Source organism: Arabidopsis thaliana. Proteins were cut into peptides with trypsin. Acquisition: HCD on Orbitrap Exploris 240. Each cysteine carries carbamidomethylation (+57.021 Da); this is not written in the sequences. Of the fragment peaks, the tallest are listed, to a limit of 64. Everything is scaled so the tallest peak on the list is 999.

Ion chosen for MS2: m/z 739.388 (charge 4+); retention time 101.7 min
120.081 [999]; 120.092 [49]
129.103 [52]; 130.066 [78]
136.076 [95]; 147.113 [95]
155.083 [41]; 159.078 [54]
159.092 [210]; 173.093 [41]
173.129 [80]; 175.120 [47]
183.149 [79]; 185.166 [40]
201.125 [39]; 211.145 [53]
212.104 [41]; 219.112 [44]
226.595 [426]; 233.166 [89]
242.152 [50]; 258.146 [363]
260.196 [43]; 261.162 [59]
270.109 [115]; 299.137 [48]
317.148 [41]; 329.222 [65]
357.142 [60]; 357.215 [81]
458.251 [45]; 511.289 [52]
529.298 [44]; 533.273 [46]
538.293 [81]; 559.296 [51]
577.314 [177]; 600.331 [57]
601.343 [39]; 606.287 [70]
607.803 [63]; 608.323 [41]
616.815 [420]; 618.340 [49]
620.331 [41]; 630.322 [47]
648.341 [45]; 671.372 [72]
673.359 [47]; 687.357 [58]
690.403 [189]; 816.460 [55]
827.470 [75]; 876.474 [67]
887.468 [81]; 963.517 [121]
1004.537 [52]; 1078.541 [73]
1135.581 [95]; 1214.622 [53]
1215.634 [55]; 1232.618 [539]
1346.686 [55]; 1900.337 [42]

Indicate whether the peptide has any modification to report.
No.

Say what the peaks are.
y1 147.113
y2 260.196
y5 577.314
y6 690.403
y7 876.474
y8 963.517
y9 1078.541
y10 1135.581
y11 1232.618
y11^2 616.815
y12^2 673.359
b3 258.146
b4 357.215
b6 529.298
b7 600.331
b8 671.372
b11 1004.537
y1-H2O 129.103
y11-H2O 1214.622
y11-H2O^2 607.803
b6-H2O 511.289
b10-H2O 887.468
b14-H2O 1215.634
int(PG) 155.083
int(AS) 159.078
int(TA) 173.093
int(VT-CO) 173.129
int(LP-CO) 183.149
int(VT) 201.125
int(LP) 211.145
int(AF) 219.112
int(FL-CO) 233.166
int(VAA) 242.152
int(FL) 261.162
int(PGD) 270.109
int(AASS) 317.148
int(PGDS) 357.142
Imm-F 120.081
Imm-W 159.092

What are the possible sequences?
SGLVTAAASFVAASSAAFLPGDSWLSETIK
Confidence: 0.99

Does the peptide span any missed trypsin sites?
No missed cleavages.

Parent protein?
Uncharacterized protein F13K9.23 (F13K9.23, Q9C7E0), residues 76 to 105 (shared; other genes: 2).

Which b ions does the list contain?
b3, b4, b6, b7, b8 and b11.